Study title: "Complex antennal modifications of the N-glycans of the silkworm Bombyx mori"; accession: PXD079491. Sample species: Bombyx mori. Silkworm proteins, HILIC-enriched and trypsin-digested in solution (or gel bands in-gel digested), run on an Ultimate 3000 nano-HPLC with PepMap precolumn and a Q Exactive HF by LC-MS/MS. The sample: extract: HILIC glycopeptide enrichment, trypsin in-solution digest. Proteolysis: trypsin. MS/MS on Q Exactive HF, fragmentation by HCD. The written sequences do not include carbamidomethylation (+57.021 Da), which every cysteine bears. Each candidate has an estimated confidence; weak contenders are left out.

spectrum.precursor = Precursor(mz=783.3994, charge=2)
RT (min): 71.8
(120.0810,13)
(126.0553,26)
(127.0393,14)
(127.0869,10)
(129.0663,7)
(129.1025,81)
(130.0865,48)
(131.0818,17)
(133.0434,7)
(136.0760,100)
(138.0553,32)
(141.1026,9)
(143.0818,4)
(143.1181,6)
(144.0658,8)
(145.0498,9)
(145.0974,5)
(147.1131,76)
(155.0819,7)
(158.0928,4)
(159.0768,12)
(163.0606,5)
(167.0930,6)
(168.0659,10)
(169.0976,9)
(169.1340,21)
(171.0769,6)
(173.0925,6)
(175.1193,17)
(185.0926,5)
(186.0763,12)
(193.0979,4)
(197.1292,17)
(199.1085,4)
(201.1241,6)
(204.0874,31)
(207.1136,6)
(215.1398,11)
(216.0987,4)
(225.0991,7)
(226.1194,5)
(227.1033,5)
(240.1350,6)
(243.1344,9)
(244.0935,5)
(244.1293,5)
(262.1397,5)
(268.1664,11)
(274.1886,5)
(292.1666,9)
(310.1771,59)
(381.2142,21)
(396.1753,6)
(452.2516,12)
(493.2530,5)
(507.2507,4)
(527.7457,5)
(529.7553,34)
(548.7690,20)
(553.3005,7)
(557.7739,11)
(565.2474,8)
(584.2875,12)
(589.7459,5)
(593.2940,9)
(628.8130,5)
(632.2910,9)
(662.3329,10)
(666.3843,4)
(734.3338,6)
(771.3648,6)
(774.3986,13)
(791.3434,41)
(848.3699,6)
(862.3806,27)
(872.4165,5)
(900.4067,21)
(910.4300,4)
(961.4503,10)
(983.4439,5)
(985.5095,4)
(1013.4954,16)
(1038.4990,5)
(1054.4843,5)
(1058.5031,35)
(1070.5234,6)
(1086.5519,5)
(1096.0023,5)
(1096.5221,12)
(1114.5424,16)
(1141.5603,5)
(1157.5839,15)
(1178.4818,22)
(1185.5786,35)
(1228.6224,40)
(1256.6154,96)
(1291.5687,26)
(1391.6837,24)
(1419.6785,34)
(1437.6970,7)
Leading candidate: LENEREELTAAYK
Posterior probability: 99%
Calculated mass: 1564.7733 Da; Precursor error: +7.0 ppm; Neutral mass: 1564.784 Da; Residues whose order the peaks leave open: L1-E2, N3-E6
Ions assigned: y1 147.1131; y2 310.1771; y3 381.2142; y4 452.2516; y5 553.3005; y6 666.3843; y11^2 662.3329; b2 243.1344; b6 771.3648; b7 900.4067; b8 1013.4954; b8^2 507.2507; b9 1114.5424; b9^2 557.7739; b10 1185.5786; b10^2 593.2940; b11 1256.6154; b11^2 628.8130; b12 1419.6785; y1-H2O 129.1025; y1-NH3 130.0865; y2-H2O 292.1666; b9-H2O 1096.5221; b9-H2O^2 548.7690; b10-H2O^2 584.2875; a2 215.1398; a7 872.4165; a9 1086.5519; a10 1157.5839; a11 1228.6224; a12 1391.6837; p-H2O^2 774.3986; int AA 143.0818; int TA-CO 145.0974; int TA-H2O 155.0819; int TA 173.0925; int EN-CO 216.0987; int TAA-H2O 226.1194; int EN 244.0935; int TAA 244.1293; imm(Y) 136.0760
Another precursor seems to contribute: SADDSATTAKDDIPVAPETSDDK/3 at m/z 783.70, with b2 159.0768; y2 262.1397; y5 565.2474; y7 791.3434; y8 862.3806; y9 961.4503; y10 1058.5031; b12 1178.4818; b13 1291.5687